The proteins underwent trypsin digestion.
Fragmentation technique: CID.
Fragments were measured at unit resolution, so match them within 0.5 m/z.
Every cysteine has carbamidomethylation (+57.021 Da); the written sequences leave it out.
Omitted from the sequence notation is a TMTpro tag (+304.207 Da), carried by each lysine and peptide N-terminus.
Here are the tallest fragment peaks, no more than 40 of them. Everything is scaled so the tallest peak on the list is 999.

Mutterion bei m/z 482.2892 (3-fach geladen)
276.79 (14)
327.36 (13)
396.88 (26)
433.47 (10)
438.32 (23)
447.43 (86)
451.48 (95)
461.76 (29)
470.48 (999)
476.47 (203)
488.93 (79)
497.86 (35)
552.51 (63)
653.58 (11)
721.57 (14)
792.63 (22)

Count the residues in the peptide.
Residues: 8.

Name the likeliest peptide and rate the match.
#1 TLSDATTK | confident

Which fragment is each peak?
396.88 is b5(2+), 433.47 is y1-18, 438.32 is b6-18(2+), 447.43 is b6(2+), 451.48 is y1, 476.47 is parent-18(3+), 488.93 is b7-18(2+), 497.86 is b7(2+), 552.51 is y2, 653.58 is y3, 721.57 is b4, 792.63 is b5

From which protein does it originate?
CYFIP-related Rac1 interactor B (CYRIB, Q9NUQ9), residues 200 to 207.

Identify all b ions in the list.
b4, b5, b6 and b7.

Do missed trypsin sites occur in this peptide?
No missed sites.

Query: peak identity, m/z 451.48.
That's y1 at m/z 451.48, in other words the last residue (K), charge 1+.